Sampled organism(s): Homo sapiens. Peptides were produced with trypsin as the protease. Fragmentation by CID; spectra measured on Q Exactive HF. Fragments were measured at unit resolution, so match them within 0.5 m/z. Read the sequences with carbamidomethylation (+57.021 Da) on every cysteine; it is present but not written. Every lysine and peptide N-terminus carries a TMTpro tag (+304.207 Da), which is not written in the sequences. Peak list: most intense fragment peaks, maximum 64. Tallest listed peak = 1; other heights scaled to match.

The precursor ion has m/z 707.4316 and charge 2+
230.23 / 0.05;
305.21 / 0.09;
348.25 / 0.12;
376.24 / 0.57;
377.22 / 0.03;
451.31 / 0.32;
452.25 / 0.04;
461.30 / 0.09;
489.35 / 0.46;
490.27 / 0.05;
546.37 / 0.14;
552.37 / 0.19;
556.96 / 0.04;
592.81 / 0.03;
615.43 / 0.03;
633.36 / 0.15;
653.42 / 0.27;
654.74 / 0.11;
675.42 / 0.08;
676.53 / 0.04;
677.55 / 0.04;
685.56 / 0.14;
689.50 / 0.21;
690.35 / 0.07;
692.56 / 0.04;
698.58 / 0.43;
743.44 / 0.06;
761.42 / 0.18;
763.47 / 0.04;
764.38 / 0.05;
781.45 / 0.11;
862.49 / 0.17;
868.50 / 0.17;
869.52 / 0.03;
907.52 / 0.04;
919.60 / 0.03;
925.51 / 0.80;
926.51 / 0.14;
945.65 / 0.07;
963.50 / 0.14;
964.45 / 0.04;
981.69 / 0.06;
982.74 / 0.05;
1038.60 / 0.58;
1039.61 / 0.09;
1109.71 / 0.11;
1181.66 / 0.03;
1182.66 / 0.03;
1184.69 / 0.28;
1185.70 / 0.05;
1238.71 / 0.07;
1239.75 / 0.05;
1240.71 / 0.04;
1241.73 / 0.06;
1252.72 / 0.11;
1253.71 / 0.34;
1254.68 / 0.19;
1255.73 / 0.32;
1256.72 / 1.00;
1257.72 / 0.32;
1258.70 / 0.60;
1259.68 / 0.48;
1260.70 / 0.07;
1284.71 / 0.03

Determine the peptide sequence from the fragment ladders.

The precursor, m/z 707.4316 with charge state 2+, has neutral mass 1412.849 Da.

y series, reading in from the C-terminus, initial value water plus a proton (19.018):
y1 451.31: +432.29 = K(+304.21)
y2 552.37: +101.06 = T
y3 653.42: +101.05 = T
y4 781.45: +128.03 = Q
y5 868.50: +87.05 = S
y6 925.51: +57.01 = G
y7 1038.60: +113.09 = L/I
Spacing between the final y ion and MH+: 375.26 = A with the terminal +304.21

Reading the b ions from the N-terminus, with a proton (1.007) as the start:
b1 376.24: +375.23 = A with the terminal +304.21
b2 489.35: +113.11 = L/I
b3 546.37: +57.02 = G
b4 633.36: +86.99 = S
b5 761.42: +128.06 = Q
b6 862.49: +101.07 = T
b7 963.50: +101.01 = T
From the last b ion to the whole peptide (MH+, less water): 432.35 = K(+304.21)

The sequence assigned to this spectrum is AIGSQTTK, and its computed mass is 1412.848 Da. The mass differences alone cannot distinguish L from I.

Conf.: firm
Peak assignments: y6 at 925.51, y7 at 1038.60, b1 at 376.24, b2 at 489.35, parent-H2O++ at 698.58, y1 at 451.31, y3 at 653.42, y2 at 552.37, b5 at 761.42, y5 at 868.50, b6 at 862.49, b4 at 633.36, b7 at 963.50, y6 iso1 at 926.51, b3 at 546.37, a1 at 348.25, y4 at 781.45, a2 at 461.30, y7 iso1 at 1039.61, b7-H2O at 945.65, b5-H2O at 743.44, b2 iso1 at 490.27, y4-NH3 at 764.38, b7 iso1 at 964.45, y1 iso1 at 452.25, y6-H2O at 907.52, y4-H2O at 763.47, y5 iso1 at 869.52, b1 iso1 at 377.22, b4-H2O at 615.43